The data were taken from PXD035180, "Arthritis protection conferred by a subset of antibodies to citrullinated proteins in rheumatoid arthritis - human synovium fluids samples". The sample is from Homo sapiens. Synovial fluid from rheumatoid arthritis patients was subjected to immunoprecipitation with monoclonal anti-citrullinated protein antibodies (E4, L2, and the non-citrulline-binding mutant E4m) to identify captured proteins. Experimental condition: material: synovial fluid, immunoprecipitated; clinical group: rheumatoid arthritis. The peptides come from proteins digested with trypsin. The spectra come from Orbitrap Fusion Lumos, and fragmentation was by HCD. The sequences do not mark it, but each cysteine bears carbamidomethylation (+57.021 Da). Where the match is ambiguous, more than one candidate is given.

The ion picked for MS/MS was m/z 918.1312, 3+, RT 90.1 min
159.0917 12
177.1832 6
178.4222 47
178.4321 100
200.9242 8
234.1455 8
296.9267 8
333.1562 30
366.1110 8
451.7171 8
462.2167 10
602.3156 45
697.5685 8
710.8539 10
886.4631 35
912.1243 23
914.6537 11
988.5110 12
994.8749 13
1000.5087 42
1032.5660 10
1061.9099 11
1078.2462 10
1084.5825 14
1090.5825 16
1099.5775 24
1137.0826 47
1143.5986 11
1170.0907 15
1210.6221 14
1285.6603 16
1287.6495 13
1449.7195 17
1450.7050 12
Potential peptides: {"QGFFPDSVNKALYWVNGQVPDGVSK": "90%"}
Elemental formula: C127H186N32O37 | Monoisotopic mass: 2751.3657 Da | Mass error: +2.2 ppm | Share of listed intensity explained: 52% | Bond coverage: 8 of 24 | Protein match: Apolipoprotein B-100 (APOB, P04114) | Organism: Homo sapiens
Assignments: 1137.0826 [y21++]; 602.3156 [y6]; 1000.5087 [y10]; 886.4631 [y9]; 333.1562 [b3]; 1099.5775 [y11]; 912.1243 [precursor-H2O+++]; 1449.7195 [b13-H2O]; 1285.6603 [y12]; 1210.6221 [y22++]; 1287.6495 [b12-NH3]; 1450.7050 [b13-NH3]; 159.0917 [immonium W]; 462.2167 [b4-H2O]; 234.1455 [y2]